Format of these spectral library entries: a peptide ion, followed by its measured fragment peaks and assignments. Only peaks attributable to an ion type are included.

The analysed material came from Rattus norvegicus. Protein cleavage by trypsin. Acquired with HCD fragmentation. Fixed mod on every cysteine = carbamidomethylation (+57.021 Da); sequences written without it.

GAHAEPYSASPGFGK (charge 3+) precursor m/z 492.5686
110.0715 ... 37 (immonium H) / 120.0806 ... 35 (immonium F) / 129.1022 ... 35 (y1-18) / 136.0754 ... 96 (immonium Y) / 147.1124 ... 36 (y1)
187.1074 ... 30 (y2-17) / 253.1421 ... 34 (y5^2) / 282.1313 ... 29 (b6^2) / 466.2023 ... 42 (b5) / 505.2762 ... 100 (y5)
592.3081 ... 49 (y6) / 663.3427 ... 29 (y7) / 750.3737 ... 48 (y8)
Confidence in the match: confident

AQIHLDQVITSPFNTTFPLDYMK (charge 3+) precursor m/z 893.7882
359.1700 ... 20 (internal-PFN) / 441.2196 ... 19 (y3) / 453.2453 ... 24 (b8^2) / 509.7879 ... 9 (b9^2) / 551.3044 ... 9 (b10-18^2)
594.8203 ... 18 (b11-18^2) / 728.8519 ... 40 (y12-17^2) / 737.3542 ... 43 (y12^2) / 766.3812 ... 81 (y6) / 780.8755 ... 18 (y13^2)
806.4168 ... 36 (b7) / 905.4866 ... 100 (b8) / 913.4504 ... 53 (y7) / 1014.4960 ... 47 (y8) / 1018.5673 ... 61 (b9)
1115.5405 ... 26 (y9) / 1119.6077 ... 22 (b10) / 1188.6278 ... 25 (b11-18) / 1189.6262 ... 25 (b11-17) / 1206.6451 ... 28 (b11)
1229.5775 ... 41 (y10) / 1473.7158 ... 34 (y12)
Confidence in the match: confident

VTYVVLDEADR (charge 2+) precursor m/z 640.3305
136.0756 ... 65 (immonium Y) / 173.1281 ... 30 (a2) / 175.1190 ... 15 (y1) / 183.1125 ... 11 (b2-18) / 201.1233 ... 29 (b2)
235.1439 ... 26 (internal-YV-28) / 237.1228 ... 8 (internal-TY-28) / 263.1389 ... 20 (internal-YV) / 265.1177 ... 10 (internal-TY) / 346.1756 ... 56 (b3-18)
361.1824 ... 6 (y3) / 364.1866 ... 34 (b3) / 435.2613 ... 15 (a4) / 463.2549 ... 22 (b4) / 490.2260 ... 14 (y4)
605.2518 ... 42 (y5) / 718.3356 ... 71 (y6) / 817.4037 ... 100 (y7) / 916.4735 ... 46 (y8) / 1079.5371 ... 43 (y9)
Confidence in the match: confident

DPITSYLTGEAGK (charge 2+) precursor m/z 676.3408
183.1490 ... 16 (internal-PI-28) / 185.0922 ... 25 (a2) / 204.1340 ... 8 (y2) / 211.1442 ... 8 (internal-PI) / 213.0872 ... 43 (b2)
275.1708 ... 12 (y3) / 298.1761 ... 8 (a3) / 326.1714 ... 33 (b3) / 409.2088 ... 9 (b4-18) / 427.2191 ... 23 (b4)
461.2345 ... 14 (y5) / 496.2387 ... 12 (b5-18) / 562.2851 ... 27 (y6) / 618.8291 ... 9 (y12^2) / 658.3399 ... 8 (y7-17)
838.4321 ... 26 (y8) / 925.4628 ... 54 (y9) / 1026.5118 ... 100 (y10) / 1139.5963 ... 16 (y11)
Confidence in the match: confident